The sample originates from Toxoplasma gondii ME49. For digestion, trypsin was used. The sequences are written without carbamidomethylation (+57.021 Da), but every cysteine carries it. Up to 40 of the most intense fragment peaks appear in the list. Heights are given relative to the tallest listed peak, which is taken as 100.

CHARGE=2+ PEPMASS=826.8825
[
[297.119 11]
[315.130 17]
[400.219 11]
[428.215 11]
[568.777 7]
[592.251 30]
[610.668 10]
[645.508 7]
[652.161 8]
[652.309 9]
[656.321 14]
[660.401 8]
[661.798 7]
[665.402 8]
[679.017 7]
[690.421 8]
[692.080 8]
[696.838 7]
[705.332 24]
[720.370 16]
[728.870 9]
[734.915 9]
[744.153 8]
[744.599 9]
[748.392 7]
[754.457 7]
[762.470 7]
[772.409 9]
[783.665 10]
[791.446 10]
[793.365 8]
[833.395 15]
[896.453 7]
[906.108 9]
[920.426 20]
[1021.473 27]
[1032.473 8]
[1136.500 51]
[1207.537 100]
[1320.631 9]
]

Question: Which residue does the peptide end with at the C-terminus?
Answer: The residue is arginine (R).

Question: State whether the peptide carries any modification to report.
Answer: No, there is none to report.

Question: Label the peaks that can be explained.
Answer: 592.25 [y5], 705.33 [y6], 833.40 [y7], 920.43 [y8], 1021.47 [y9], 1136.50 [y10], 1207.54 [y11], 1320.63 [y12], 315.13 [b4-H2O], 428.22 [b5-H2O]

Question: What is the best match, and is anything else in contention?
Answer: GSTSLADTSQLGMNDR - 0.99

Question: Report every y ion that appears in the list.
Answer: y5, y6, y7, y8, y9, y10, y11 and y12.

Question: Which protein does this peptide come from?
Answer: PLU-1 family protein (TGME49_253750, S8F7G4), residues 2294 to 2309.

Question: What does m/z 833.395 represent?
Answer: The m/z 833.395 peak is y7, meaning the last 7 residues (QLGMNDR), charge 1+.

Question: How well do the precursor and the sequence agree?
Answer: Taking 826.8809 as the calculated m/z, the error equals +2.0 ppm.